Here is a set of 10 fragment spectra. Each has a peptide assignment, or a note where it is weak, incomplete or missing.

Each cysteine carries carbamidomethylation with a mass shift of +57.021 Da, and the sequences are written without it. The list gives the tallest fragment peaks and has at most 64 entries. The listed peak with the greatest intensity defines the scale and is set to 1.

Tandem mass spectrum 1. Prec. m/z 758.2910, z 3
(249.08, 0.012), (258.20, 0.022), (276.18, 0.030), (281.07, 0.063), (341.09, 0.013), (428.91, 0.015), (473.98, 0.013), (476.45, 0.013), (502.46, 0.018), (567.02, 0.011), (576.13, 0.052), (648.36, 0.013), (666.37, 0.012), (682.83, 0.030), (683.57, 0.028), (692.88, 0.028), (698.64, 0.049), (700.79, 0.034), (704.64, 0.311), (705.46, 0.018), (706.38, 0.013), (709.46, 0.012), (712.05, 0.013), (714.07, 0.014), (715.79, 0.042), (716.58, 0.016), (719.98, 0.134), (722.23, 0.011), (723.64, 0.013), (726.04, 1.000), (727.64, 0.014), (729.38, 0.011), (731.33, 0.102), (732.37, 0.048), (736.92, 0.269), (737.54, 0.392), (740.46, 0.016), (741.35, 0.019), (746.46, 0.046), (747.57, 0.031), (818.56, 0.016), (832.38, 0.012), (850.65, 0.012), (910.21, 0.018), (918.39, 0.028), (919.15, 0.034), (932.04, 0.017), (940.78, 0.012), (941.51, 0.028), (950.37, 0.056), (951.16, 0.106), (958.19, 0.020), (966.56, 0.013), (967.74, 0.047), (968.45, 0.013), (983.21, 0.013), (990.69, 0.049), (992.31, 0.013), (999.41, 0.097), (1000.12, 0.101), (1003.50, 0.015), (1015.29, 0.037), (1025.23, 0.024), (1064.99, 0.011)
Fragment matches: {"y2": 276.18, "b6": 746.46, "b12(2+)": 692.88, "b20(2+)": 999.41, "y2-H2O": 258.20, "b14-H3PO4(2+)": 700.79, "b20-H3PO4(2+)": 950.37, "p-H3PO4(3+)": 726.04}
Proposed peptides:
1) SRS[Phospho]YGDM[Oxidation]TEM[Oxidation]GGGGGGGGRDEK	65%
2) S[Phospho]RSYGDM[Oxidation]TEM[Oxidation]GGGGGGGGRDEK	25%
Same sequence; the site is what is uncertain.

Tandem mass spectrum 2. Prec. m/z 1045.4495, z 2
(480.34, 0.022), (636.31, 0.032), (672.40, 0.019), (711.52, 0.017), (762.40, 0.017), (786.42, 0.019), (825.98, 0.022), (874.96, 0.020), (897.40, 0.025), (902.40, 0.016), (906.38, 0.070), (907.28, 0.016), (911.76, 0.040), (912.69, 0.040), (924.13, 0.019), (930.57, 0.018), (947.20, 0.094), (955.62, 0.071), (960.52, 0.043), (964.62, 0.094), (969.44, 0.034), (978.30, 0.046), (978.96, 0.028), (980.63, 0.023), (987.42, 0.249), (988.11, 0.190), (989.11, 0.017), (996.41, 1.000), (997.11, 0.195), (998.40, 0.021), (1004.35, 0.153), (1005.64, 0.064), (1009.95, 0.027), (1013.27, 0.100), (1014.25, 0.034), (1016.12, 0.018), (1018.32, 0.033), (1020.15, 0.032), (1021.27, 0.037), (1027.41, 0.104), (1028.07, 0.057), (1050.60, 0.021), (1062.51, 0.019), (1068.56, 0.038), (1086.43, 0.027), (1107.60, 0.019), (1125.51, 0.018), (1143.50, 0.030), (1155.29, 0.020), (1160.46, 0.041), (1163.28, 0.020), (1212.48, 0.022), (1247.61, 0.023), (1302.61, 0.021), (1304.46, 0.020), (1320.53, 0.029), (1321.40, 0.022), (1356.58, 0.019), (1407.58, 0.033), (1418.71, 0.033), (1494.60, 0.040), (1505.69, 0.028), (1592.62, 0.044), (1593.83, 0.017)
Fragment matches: {"y5": 636.31, "y8": 947.20, "y9": 1004.35, "y11": 1160.46, "y12": 1247.61, "y13": 1304.46, "y16": 1505.69, "y17": 1592.62, "y19(2+)": 874.96, "y22(2+)": 960.52, "b14": 987.42, "b16": 1143.50, "y7-H3PO4": 762.40, "y9-H3PO4": 906.38, "y11-H3PO4": 1062.51, "y15-H3PO4": 1320.53, "y16-H3PO4": 1407.58, "y17-H3PO4": 1494.60, "y19-H3PO4(2+)": 825.98, "b7-H2O": 480.34, "b14-H2O": 969.44, "b15-H2O": 1068.56, "b16-H2O": 1125.51, "b17-H2O": 1212.48, "b19-H3PO4": 1356.58, "p-H3PO4(2+)": 996.41, "y9-H3PO4 M+1": 907.28, "y15-H3PO4 M+1": 1321.40}
Proposed peptides:
1) LGGGGGVSSGGGSGVGSGS[Phospho]SNM[Oxidation]LR	60%
2) LGGGGGVSSGGGSGVGS[Phospho]GSSNM[Oxidation]LR	30%
3) LGGGGGVSSGGGSGVGSGSS[Phospho]NM[Oxidation]LR	10%
Same sequence; the site is what is uncertain.

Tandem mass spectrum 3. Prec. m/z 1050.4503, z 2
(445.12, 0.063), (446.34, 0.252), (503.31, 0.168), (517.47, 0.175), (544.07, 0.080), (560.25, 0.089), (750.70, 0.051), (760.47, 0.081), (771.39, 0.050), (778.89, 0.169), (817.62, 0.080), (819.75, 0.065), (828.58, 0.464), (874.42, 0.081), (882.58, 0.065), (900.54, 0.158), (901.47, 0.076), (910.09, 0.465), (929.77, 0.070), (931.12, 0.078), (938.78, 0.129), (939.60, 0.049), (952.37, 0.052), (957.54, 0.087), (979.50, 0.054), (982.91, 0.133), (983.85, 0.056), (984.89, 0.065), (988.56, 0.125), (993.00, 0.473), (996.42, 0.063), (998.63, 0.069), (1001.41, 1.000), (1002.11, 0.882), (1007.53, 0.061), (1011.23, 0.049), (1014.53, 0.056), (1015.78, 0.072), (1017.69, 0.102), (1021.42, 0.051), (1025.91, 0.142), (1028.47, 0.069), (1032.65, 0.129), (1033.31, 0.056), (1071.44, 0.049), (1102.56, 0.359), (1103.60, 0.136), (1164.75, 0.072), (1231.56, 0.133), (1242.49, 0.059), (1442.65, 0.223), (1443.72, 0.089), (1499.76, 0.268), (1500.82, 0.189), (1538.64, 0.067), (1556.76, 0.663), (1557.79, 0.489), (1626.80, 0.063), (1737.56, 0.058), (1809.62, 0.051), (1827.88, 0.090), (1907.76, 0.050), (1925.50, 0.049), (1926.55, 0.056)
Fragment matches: {"y4": 446.34, "y5": 517.47, "y7": 760.47, "y8": 817.62, "y9": 874.42, "y11": 988.56, "y13": 1102.56, "y14": 1231.56, "y16": 1442.65, "y17": 1499.76, "y18": 1556.76, "y18(2+)": 778.89, "y19(2+)": 828.58, "y20(2+)": 910.09, "y21(2+)": 938.78, "b4": 445.12, "b5": 544.07, "y12-NH3": 1028.47, "b6-H3PO4": 503.31, "b7-H3PO4": 560.25, "b9-H3PO4": 771.39, "b10-H3PO4": 900.54, "b11-H3PO4": 957.54, "b12-H3PO4": 1014.53, "b13-H3PO4": 1071.44, "b16-H3PO4": 1242.49, "b20-H2O": 1737.56, "b21-NH3": 1809.62, "b22-H3PO4": 1827.88, "b22-H2O": 1907.76, "p-H3PO4(2+)": 1001.41, "b10-H3PO4 M+1": 901.47, "y13 M+1": 1103.60, "y16 M+1": 1443.72, "y17 M+1": 1500.82, "y18 M+1": 1557.79}
Proposed peptides:
1) S[Phospho]GGYVGGPNEGGGGGGGWATAVR	99%

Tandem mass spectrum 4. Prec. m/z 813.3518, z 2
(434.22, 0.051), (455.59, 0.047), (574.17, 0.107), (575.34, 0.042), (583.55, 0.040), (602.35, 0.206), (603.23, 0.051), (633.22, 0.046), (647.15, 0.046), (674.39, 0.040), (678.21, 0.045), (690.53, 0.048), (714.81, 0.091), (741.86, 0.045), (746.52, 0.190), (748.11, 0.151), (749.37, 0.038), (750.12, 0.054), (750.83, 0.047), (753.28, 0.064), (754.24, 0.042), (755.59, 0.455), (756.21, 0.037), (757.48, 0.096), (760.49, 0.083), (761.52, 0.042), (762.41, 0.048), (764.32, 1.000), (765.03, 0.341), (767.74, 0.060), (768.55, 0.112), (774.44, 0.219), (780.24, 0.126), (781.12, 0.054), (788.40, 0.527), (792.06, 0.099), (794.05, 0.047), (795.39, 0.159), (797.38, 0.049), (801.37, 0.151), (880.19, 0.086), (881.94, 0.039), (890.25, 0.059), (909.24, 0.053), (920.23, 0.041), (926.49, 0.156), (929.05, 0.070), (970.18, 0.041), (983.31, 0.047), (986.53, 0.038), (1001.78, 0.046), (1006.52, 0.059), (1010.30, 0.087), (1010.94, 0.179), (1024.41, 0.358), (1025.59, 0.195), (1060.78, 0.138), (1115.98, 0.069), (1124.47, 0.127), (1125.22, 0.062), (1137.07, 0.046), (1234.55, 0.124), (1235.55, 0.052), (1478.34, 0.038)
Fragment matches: {"y4": 434.22, "y7": 760.49, "y9": 1024.41, "y11": 1234.55, "b5": 602.35, "y8-H2O": 909.24, "y9-H3PO4": 926.49, "y9-H2O": 1006.52, "a5": 574.17, "p-H3PO4(2+)": 764.32, "b5 M+1": 603.23, "y7 M+1": 761.52, "y9 M+1": 1025.59, "y11 M+1": 1235.55}
Proposed peptides:
1) HSS[Phospho]PLPS[Phospho]PTQLSSK	55%
2) HS[Phospho]SPLPS[Phospho]PTQLSSK	30%
3) anything else	15%
Same sequence; the site is what is uncertain.

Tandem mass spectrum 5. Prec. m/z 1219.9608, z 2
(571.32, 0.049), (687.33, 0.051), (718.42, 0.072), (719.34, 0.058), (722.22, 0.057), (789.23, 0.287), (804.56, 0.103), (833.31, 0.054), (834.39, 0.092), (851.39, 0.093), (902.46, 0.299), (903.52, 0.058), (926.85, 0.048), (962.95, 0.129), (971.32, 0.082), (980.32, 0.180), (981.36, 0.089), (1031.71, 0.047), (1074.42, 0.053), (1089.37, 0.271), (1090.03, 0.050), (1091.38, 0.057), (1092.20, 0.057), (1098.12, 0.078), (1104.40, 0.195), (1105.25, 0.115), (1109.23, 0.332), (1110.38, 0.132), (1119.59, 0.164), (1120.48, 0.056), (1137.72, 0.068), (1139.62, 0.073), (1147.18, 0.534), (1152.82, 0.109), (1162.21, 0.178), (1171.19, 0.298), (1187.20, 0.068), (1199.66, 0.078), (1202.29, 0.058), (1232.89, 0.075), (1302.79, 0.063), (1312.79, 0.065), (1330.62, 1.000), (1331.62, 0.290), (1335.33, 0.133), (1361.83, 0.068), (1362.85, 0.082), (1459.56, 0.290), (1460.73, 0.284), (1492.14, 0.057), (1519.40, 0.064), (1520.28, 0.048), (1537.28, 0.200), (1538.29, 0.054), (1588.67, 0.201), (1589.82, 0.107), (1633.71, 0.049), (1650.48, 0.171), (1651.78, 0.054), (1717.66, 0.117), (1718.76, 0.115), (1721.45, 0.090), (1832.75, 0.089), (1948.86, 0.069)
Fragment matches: {"y6": 722.22, "y7": 851.39, "y8": 980.32, "y9": 1109.23, "y11": 1335.33, "y13": 1537.28, "y14": 1650.48, "y15": 1721.45, "b4": 571.32, "b5": 718.42, "b6": 789.23, "b7": 902.46, "b9": 1104.40, "b11": 1330.62, "b12": 1459.56, "b13": 1588.67, "b14": 1717.66, "b15": 1832.75, "b19(2+)": 1147.18, "y7-H2O": 833.31, "y9-H2O": 1091.38, "y13-H2O": 1519.40, "y14-NH3": 1633.71, "b7-H3PO4": 804.56, "b8-H2O": 971.32, "b10-H3PO4": 1119.59, "b12-H3PO4": 1361.83, "b19-H3PO4(2+)": 1098.12, "p-H3PO4(2+)": 1171.19, "b7 M+1": 903.52, "y8 M+1": 981.36, "b9 M+1": 1105.25, "y9 M+1": 1110.38, "b10-H3PO4 M+1": 1120.48, "b11 M+1": 1331.62, "b12 M+1": 1460.73, "y13-H2O M+1": 1520.28, "y13 M+1": 1538.29, "b13 M+1": 1589.82, "b14 M+1": 1718.76}
Proposed peptides:
1) SRS[Phospho]CFALSDLIEEEDDDDDQ	60%
2) S[Phospho]RSCFALSDLIEEEDDDDDQ	40%
Same sequence; the site is what is uncertain.

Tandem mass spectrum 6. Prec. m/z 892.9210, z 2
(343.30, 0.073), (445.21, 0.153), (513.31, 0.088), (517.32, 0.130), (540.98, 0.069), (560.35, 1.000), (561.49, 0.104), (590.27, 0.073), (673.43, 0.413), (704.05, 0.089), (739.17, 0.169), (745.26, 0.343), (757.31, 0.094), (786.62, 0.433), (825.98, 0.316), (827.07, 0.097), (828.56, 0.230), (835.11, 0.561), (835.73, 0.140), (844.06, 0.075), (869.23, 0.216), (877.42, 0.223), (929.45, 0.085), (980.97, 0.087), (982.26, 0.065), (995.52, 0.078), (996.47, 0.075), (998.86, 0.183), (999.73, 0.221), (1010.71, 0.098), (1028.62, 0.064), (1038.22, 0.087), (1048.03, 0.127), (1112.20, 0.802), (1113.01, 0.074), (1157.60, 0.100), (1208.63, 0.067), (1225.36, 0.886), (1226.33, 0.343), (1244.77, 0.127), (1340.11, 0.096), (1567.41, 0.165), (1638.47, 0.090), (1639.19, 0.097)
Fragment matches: {"y4": 445.21, "y5": 560.35, "y6": 673.43, "y7": 786.62, "y9": 1028.62, "y10": 1157.60, "y11": 1244.77, "y13(2+)": 745.26, "y14(2+)": 828.56, "b4": 540.98, "b6": 757.31, "b9": 1112.20, "b10": 1225.36, "y9-H2O": 1010.71, "b6-H2O": 739.17, "b8-NH3": 982.26, "b10-NH3": 1208.63, "a4": 513.31, "y5 M+1": 561.49, "b9 M+1": 1113.01, "b10 M+1": 1226.33}
Proposed peptides:
1) [Acetyl]-SS[Phospho]PFSEEILIDNLAK	95%

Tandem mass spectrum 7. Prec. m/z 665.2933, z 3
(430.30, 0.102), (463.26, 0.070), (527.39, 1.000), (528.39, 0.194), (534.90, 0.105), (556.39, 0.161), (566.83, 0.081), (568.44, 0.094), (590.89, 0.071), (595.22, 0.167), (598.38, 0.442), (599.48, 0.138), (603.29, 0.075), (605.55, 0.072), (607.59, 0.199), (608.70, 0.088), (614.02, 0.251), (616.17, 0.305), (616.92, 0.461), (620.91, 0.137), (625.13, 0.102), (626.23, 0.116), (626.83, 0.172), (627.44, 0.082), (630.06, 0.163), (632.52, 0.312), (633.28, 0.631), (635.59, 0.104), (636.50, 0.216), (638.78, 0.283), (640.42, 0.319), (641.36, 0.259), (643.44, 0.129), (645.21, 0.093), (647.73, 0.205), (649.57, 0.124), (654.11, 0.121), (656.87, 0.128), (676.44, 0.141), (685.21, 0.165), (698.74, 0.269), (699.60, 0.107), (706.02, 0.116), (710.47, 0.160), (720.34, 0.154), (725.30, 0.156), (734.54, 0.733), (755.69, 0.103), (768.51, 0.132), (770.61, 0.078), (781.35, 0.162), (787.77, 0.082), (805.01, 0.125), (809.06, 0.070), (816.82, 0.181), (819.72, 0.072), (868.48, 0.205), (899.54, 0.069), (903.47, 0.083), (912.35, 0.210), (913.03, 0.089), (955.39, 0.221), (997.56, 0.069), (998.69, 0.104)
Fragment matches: {"y4": 430.30, "y5": 527.39, "y6": 598.38, "y8": 768.51, "y10": 998.69, "b5": 640.42, "b9(2+)": 556.39, "b13(2+)": 734.54, "y12(2+) or b10(2+)": 614.02, "p-H3PO4(3+)": 632.52, "y5 M+1": 528.39, "y6 M+1": 599.48}
Proposed peptides:
1) HGS[Phospho]YDKLDDDGLAPPGTR	95%

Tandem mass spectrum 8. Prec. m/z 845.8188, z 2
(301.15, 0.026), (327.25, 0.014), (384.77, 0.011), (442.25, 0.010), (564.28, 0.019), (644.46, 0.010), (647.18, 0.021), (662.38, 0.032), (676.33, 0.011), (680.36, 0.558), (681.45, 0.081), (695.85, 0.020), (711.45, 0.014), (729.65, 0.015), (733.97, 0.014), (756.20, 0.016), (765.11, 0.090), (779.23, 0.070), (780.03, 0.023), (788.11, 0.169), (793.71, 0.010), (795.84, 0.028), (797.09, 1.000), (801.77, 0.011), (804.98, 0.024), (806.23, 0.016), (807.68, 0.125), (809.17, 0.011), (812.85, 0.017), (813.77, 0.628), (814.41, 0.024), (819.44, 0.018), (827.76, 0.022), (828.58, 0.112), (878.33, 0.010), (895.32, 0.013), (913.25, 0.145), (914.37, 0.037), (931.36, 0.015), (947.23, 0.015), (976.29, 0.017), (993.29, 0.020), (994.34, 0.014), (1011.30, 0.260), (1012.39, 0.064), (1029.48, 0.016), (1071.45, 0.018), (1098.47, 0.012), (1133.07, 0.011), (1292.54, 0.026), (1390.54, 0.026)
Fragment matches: {"y6": 680.36, "y12": 1390.54, "b2": 301.15, "b8": 1011.30, "y10-H3PO4": 1098.47, "y12-H3PO4": 1292.54, "b5-H3PO4": 564.28, "b8-H3PO4": 913.25, "p-H3PO4(2+)": 797.09, "y6 M+1": 681.45, "b8-H3PO4 M+1": 914.37}
Proposed peptides:
1) YHGHS[Phospho]M[Oxidation]SDPGSTYR	85%
2) anything else	15%

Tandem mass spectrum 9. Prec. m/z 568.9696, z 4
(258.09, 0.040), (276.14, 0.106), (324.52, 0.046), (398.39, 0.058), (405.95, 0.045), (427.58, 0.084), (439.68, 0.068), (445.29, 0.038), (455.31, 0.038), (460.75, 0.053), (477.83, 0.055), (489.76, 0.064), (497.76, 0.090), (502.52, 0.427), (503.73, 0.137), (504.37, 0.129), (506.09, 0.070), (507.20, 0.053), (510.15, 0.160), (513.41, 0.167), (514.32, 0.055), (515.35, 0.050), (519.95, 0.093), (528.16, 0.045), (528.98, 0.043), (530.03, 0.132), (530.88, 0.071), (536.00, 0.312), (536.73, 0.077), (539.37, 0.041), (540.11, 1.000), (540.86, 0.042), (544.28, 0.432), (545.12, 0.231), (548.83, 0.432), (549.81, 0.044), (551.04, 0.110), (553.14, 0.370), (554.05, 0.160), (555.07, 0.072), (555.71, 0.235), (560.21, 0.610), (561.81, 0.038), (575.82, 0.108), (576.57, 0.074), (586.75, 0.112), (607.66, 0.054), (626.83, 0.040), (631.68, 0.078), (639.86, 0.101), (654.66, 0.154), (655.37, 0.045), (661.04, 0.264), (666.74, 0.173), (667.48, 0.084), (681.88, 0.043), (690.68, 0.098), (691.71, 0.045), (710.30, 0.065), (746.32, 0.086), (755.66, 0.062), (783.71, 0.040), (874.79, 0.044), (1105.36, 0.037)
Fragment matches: {"y2": 276.14, "y10(2+)": 445.29, "y12(2+)": 502.52, "y13(2+)": 575.82, "y14(3+)": 427.58, "y15(2+)": 690.68, "y16(3+)": 510.15, "b6": 746.32, "b8(2+)": 497.76, "b20(3+)": 666.74, "y2-H2O": 258.09, "b7-H3PO4(2+)": 398.39, "b9-H2O": 1105.36, "b9-H3PO4(2+)": 513.41, "b10-H3PO4(2+)": 586.75, "p-H3PO4(4+)": 544.28}
Proposed peptides:
1) SRS[Phospho]YGDM[Oxidation]TEM[Oxidation]GGGGGGGGRDEK	55%
2) S[Phospho]RSYGDM[Oxidation]TEM[Oxidation]GGGGGGGGRDEK	30%
3) anything else	15%
Same sequence; the site is what is uncertain.

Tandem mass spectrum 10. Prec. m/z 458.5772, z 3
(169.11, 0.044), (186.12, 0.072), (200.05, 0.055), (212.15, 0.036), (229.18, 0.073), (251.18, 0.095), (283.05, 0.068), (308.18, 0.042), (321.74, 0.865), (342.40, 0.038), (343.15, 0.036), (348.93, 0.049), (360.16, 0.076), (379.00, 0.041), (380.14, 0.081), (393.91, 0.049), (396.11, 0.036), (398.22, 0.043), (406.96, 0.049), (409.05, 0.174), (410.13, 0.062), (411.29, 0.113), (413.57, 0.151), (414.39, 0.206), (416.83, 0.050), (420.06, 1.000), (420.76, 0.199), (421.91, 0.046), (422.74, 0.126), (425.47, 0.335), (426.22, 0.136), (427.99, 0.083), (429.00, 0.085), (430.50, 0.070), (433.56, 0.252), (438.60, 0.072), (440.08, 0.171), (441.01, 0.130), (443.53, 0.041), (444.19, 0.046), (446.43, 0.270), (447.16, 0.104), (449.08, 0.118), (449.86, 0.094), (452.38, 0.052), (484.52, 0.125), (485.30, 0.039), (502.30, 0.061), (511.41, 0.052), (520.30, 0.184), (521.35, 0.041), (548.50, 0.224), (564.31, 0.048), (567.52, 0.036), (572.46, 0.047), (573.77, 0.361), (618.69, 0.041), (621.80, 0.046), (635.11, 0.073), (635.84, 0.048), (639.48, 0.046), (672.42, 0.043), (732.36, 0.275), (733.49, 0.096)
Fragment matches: {"y3": 360.16, "y6(2+)": 321.74, "y8(2+)": 427.99, "y9(2+)": 484.52, "y10(2+)": 548.50, "b4": 520.30, "b6": 732.36, "b4-H2O": 502.30, "a2": 251.18, "b4 M+1": 521.35, "b6 M+1": 733.49}
Proposed peptides:
1) DYKIPDGKPANR	90%

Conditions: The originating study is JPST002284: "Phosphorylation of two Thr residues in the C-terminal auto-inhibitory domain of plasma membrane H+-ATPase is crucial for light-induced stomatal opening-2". Taxon: Arabidopsis thaliana. Proteins were subjected to digestion with trypsin. Source instrument: LTQ Orbitrap. Expect fragment mass errors of up to 0.5 m/z.